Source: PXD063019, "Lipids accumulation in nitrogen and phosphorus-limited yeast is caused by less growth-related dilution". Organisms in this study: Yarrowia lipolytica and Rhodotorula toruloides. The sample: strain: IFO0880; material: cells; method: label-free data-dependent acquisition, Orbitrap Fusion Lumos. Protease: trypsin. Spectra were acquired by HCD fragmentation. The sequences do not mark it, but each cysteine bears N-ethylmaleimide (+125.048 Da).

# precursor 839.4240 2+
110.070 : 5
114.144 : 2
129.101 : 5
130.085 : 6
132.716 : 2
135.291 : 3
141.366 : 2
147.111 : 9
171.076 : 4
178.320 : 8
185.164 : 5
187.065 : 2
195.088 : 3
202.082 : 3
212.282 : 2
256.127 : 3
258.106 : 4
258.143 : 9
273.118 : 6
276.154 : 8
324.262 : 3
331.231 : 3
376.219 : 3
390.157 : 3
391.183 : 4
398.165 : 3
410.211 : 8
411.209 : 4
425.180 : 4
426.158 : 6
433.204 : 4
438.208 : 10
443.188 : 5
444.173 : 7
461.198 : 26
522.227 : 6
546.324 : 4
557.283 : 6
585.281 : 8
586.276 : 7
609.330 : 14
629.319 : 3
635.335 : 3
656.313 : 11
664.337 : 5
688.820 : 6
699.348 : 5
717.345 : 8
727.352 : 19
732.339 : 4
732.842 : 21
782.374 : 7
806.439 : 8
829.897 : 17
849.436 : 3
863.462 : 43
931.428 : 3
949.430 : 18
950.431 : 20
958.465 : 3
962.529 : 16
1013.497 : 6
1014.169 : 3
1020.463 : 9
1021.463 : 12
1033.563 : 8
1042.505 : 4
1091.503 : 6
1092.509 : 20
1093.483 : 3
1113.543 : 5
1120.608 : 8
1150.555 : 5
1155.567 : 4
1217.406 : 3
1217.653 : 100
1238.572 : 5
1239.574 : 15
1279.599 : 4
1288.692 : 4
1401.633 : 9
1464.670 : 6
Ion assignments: y1-H2O = 129.101, y1-NH3 = 130.085, y1 = 147.111, b2-H2O = 171.076, SN internal = 202.082, APS internal = 256.127, b3-H2O = 258.106, SAV internal = 258.143, SNA internal = 273.118, y3 = 331.231, b4 = 390.157, a5 = 433.204, b5-H2O = 443.188, b5-NH3 = 444.173, b5 = 461.198, y5 = 546.324, y12^2 = 609.330, y7 = 806.439, y8 = 863.462, y9 = 962.529, y10 = 1033.563, y11 = 1120.608, y12 = 1217.653, y13 = 1288.692, b15-NH3 = 1401.633
Interpretation: STSNAPSAVGPYSQAIK, 0.99
Molecular formula: C72H116N20O26
Calculated mass: 1676.8370 Da
Error: -2.1 ppm
Cleavages seen: 10 of 16
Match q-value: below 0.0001
Measured neutral mass: 1676.833 Da
Peptide ends: one end was not made by the enzyme